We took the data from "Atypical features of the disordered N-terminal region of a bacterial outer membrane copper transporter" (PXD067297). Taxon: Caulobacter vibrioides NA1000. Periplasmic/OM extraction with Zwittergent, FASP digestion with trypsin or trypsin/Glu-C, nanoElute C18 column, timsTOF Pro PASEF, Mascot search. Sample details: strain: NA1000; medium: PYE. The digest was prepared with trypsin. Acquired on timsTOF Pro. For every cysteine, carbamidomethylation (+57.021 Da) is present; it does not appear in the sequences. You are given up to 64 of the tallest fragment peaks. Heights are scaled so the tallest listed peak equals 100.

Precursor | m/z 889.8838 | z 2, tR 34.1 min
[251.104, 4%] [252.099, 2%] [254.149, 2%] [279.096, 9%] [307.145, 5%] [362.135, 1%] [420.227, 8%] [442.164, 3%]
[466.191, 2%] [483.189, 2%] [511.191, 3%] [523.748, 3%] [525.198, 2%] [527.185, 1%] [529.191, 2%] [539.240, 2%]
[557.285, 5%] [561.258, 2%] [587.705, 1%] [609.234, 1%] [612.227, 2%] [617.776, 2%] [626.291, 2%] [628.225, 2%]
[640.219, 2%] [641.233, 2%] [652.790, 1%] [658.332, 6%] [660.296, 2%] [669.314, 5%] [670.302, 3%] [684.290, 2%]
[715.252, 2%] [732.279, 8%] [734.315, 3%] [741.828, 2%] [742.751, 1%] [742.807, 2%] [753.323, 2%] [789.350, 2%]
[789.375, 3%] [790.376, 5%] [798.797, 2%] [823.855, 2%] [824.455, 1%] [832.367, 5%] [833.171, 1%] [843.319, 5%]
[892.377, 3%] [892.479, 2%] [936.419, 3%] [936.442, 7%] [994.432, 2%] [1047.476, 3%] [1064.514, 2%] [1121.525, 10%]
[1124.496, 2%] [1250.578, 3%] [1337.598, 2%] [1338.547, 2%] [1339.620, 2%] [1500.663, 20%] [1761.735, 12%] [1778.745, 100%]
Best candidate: DYYSEGQFMTHLCK (99%)
Mods: only the fixed ones
Formula: C78H111N19O25S2
Monoisotopic mass: 1777.7440 Da
Error: +5.1 ppm
Backbone bonds with an ion: 12 of 13
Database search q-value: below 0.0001
Protein match: Proline iminopeptidase (CCNA_00357, A0A0H3C4C7)
Position in protein: 328-341
Residues whose order the peaks leave open: C13-K14
Explained peaks:
251.104 a2
279.096 b2
307.145 y2
420.227 y3
442.164 b3
511.191 b4-H2O
523.748 y8-H2O^2
529.191 b4
557.285 y4
561.258 y9^2
640.219 b5-H2O
658.332 y5
660.296 y11-H2O^2
669.314 y11^2
715.252 b6
741.828 y12-H2O^2
789.375 y6
823.855 y13-NH3^2
832.367 y13^2
843.319 b7
936.442 y7
1047.476 y8-NH3
1064.514 y8
1121.525 y9
1250.578 y10
1337.598 y11
1500.663 y12
1778.745 prec